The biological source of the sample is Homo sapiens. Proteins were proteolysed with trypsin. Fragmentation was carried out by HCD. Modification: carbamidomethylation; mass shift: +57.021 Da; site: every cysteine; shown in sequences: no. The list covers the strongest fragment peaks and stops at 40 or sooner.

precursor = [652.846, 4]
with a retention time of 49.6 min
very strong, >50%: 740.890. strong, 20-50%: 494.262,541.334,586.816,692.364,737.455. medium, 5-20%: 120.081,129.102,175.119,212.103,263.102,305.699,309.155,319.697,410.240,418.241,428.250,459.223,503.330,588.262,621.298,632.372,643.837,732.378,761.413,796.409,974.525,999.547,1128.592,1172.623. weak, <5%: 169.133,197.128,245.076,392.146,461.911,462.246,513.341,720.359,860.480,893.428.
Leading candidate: GEKILPVFDEPPNPTNVEESLKR (confidence 99%)
Modified residues: none; Monoisotopic mass: 2607.3544 Da; Bond coverage: 15 of 22; From protein: Tropomodulin-3 (TMOD3, Q9NYL9); Location: 170-192; Taxon: Homo sapiens
Matched peaks:
immonium F	120.081
int. PV-CO	169.133
y1	175.119
int. PV	197.128
int. PN	212.103
int. DE	245.076
int. FD	263.102
int. PPN	309.155
b6^2	319.697
int. FDE	392.146
b4-H2O	410.240
b4	428.250
int. PVFD	459.223
y12^3	461.911
y12^3 isotope	462.246
y13^3	494.262
y4	503.330
a5	513.341
b5	541.334
y10^2	586.816
int. PVFDE	588.262
int. PPNPTN	621.298
y5	632.372
y11^2	643.837
y12^2	692.364
y13-NH3^2	732.378
b7	737.455
y13^2	740.890
y6	761.413
y14-H2O^2	796.409
y7	860.480
y8	974.525
b9	999.547
b10	1128.592
y10	1172.623